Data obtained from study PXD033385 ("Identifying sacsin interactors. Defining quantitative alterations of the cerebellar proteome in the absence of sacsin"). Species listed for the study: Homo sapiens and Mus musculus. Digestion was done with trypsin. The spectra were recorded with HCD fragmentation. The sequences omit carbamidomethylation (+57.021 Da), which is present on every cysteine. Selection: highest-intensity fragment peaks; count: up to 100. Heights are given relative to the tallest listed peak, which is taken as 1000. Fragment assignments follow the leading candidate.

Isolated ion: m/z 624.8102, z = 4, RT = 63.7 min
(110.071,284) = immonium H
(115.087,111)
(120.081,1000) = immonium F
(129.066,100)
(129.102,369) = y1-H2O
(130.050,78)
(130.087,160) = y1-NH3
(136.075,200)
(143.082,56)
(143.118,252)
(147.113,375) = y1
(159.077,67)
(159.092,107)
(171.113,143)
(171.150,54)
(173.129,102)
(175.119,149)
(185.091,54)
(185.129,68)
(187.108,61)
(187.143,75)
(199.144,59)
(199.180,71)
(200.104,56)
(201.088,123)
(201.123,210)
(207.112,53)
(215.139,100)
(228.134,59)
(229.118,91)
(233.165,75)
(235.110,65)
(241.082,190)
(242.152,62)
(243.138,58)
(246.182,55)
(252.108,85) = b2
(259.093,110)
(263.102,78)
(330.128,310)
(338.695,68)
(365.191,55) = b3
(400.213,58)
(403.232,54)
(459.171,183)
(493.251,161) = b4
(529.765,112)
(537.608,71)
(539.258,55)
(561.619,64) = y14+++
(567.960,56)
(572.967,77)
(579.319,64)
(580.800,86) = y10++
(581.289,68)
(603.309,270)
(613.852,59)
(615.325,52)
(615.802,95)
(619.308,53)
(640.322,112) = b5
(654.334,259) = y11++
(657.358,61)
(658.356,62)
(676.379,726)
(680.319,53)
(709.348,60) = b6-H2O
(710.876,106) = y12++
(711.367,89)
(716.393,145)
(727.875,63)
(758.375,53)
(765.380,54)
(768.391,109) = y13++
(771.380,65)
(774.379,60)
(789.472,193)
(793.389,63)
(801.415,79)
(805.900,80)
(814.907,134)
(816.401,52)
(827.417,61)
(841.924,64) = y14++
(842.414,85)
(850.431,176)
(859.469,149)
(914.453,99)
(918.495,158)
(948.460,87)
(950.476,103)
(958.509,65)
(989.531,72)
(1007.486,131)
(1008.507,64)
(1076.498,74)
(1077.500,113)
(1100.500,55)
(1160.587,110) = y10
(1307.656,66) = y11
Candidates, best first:
#1 HNIQFSSFDIFSDEEVRQGLK (very high, 99%)
PTMs: none
Molecular formula: C111H166N30O36
Precursor mass error: +1.4 ppm
Cleavages seen: 10 of 20
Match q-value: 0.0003
Neutral mass: 2495.212 Da